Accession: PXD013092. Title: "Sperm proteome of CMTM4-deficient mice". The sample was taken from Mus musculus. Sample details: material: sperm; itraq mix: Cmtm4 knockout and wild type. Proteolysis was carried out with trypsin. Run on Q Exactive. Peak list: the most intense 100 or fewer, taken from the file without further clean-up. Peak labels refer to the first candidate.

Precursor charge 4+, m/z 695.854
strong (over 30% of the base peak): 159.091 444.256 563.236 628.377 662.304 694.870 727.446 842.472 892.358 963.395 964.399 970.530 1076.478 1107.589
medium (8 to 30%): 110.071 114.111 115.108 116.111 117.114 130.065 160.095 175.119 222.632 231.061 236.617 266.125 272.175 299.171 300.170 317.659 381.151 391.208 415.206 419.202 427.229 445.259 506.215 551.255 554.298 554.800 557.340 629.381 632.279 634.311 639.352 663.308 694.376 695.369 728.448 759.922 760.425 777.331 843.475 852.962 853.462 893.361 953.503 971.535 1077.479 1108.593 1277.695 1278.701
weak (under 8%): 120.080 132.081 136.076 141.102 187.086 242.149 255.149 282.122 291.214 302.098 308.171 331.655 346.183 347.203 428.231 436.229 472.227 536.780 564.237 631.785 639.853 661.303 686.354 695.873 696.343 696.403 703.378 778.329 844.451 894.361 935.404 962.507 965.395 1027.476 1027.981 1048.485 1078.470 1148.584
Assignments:
- 110.071: H immonium
- 114.111: reporter
- 115.108: reporter
- 116.111: reporter
- 117.114: reporter
- 159.091: W immonium
- 160.095: W immonium 13C
- 175.119: y1
- 222.632: y4²⁺
- 231.061: internal-DD
- 242.149: internal-LQ
- 266.125: internal-HQ
- 272.175: internal-LW-CO
- 299.171: internal-LQG
- 300.170: internal-LW
- 302.098: internal-DDA
- 308.171: internal-GLH
- 346.183: b2
- 347.203: y3
- 381.151: internal-HQD
- 427.229: y4-NH3
- 428.231: internal-WLQ
- 436.229: internal-QGLH
- 444.256: y4
- 445.259: y4 13C
- 506.215: b3
- 554.298: y10²⁺
- 554.800: y10²⁺ 13C
- 557.340: y5
- 563.236: b4
- 564.237: b4 13C
- 628.377: y6
- 629.381: y6 13C
- 634.311: a5
- 639.352: y12²⁺
- 639.853: y12²⁺ 13C
- 662.304: b5
- 663.308: b5 13C
- 703.378: y13²⁺
- 727.446: y7
- 728.448: y7 13C
- 759.922: y14²⁺
- 760.425: y14²⁺ 13C
- 777.331: b6
- 778.329: b6 13C
- 842.472: y8
- 843.475: y8 13C
- 844.451: y15-NH3²⁺
- 852.962: y15²⁺
- 853.462: y15²⁺ 13C
- 892.358: b7
- 893.361: b7 13C
- 894.361: b7 13C2
- 935.404: a8
- 953.503: y9-NH3
- 963.395: b8
- 964.399: b8 13C
- 965.395: b8 13C2
- 970.530: y9
- 971.535: y9 13C
- 1027.476: b17²⁺
- 1027.981: b17²⁺ 13C
- 1048.485: a9
- 1076.478: b9
- 1077.479: b9 13C
- 1107.589: y10
- 1108.593: y10 13C
- 1277.695: y12
- 1278.701: y12 13C
Top candidate: [iTRAQ4plex]-SNC[Carbamidomethyl]GVDDALWLQGLHQDVALPATR
Confidence: very strong
Could also be: n/a
Formula: C117[13C]3H190N35[15N]O38S; Calculated mass: 2779.3833 Da; Intensity explained: 84%; Protein match: Disintegrin and metalloproteinase domain-containing protein 28 (Adam28, Q9JLN6); Protein positions: 169-192; Protein's organism: Mus musculus